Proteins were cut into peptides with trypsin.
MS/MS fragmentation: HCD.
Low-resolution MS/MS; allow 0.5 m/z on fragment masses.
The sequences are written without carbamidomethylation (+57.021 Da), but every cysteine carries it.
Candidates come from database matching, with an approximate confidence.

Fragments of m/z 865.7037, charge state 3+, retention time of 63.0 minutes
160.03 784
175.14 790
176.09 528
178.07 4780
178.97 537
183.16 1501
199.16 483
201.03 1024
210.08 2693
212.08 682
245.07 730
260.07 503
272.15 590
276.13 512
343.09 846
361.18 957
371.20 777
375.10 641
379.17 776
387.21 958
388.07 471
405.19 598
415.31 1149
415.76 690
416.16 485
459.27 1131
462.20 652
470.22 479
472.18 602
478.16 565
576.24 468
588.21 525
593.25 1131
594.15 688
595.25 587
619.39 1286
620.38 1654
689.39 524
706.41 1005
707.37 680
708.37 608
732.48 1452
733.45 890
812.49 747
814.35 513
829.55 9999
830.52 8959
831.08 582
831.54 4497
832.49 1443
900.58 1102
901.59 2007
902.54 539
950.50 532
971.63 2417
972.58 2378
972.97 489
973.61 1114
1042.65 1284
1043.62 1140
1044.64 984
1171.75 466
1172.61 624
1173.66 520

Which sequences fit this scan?
MSCVDINECDEAEAAAPLCVNAR - 99%

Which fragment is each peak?
y1 175.14, b3-H2O 361.18, b3 379.17, y7++ 415.31, y4 459.27, b4 478.16, b5 593.25, y5 619.39, b6 706.41, y6 732.48, y6 iso1 733.45, y7-NH3 812.49, y7 829.55, y8 900.58, y9 971.63, y10 1042.65, y11 1171.75

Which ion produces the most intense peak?
m/z 829.55: y7, the last 7 residues (PLCVNAR), charge 1+.

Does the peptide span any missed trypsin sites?
Count: 0.